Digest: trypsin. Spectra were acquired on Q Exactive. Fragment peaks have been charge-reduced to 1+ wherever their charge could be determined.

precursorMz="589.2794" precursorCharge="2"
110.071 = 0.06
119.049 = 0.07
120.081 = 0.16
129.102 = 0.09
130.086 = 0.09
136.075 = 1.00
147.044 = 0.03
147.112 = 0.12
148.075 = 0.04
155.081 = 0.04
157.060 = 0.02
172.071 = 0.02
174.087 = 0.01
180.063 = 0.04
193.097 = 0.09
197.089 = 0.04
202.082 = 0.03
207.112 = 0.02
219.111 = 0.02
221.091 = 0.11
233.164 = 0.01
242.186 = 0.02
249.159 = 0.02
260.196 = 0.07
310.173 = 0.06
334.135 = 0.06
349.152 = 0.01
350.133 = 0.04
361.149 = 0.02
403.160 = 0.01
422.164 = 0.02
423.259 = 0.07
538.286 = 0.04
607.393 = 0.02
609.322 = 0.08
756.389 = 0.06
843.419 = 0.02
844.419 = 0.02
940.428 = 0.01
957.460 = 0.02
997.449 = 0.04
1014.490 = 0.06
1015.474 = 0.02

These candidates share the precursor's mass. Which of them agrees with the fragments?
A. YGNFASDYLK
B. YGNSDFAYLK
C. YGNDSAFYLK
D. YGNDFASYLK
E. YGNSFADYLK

Candidate E: YGNSFADYLK. Match counts for b and y ions: 8 for A, 9 for B, 7 for C, 7 for D and 11 for E.

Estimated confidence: almost certain, 99%
Annotated peaks: 136.075 imm. Y; 120.081 imm. F; 147.112 y(1); 221.091 b(2); 129.102 y(1)-H2O; 193.097 a(2); 130.086 y(1)-NH3; 609.322 y(5); 423.259 y(3); 260.196 y(2); 756.389 y(6); 1014.490 y(9); 350.133 internal ADY; 538.286 y(4); 997.449 y(9)-NH3; 202.082 internal NS; 172.071 internal GN; 844.419 y(7) 13C; 242.186 y(2)-H2O; 843.419 y(7); 422.164 b(4); 957.460 y(8); 219.111 internal FA; 349.152 internal NSF; 174.087 internal NS-CO